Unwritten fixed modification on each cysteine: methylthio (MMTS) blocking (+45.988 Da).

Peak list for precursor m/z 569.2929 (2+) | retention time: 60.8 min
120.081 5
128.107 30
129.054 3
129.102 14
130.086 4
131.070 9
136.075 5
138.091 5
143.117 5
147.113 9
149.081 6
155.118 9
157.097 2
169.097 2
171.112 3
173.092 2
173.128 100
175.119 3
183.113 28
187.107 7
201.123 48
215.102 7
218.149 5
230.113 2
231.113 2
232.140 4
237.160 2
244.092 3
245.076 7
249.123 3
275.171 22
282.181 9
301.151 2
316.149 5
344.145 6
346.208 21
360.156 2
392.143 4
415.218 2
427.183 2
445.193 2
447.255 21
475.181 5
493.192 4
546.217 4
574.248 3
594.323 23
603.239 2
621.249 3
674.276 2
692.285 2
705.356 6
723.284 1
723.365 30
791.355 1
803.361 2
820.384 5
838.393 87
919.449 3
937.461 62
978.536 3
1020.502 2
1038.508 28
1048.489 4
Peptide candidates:
* VTVDEFTAGAK, probability 99%
Formula: C50H80N12O18
Calculated monoisotopic mass: 1136.5714 Da
Backbone bonds with an ion: 10 of 10
Residues the ladder does not order: none
Annotation:
120.081	imm F
129.102	y1-H2O
130.086	y1-NH3
147.113	y1
173.092	int(TA)
173.128	a2
183.113	b2-H2O
187.107	int(VD-CO)
201.123	b2
215.102	int(VD)
218.149	y2
230.113	int(TAG)
231.113	int(FT-H2O)
245.076	int(DE)
249.123	int(FT)
275.171	y3
282.181	b3-H2O
301.151	int(TAGA)
316.149	int(TVD)
344.145	int(VDE)
346.208	y4
392.143	int(DEF)
415.218	b4
445.193	int(TVDE)
447.255	y5
493.192	int(DEFT)
594.323	y6
705.356	y7-H2O
723.365	y7
820.384	y8-H2O
838.393	y8
919.449	y9-H2O
937.461	y9
1020.502	y10-H2O
1038.508	y10

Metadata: The biological material was derived from Marchantia polymorpha. Enzyme used for proteolysis: trypsin. Instrument: Orbitrap Exploris 480 (fragmentation by HCD).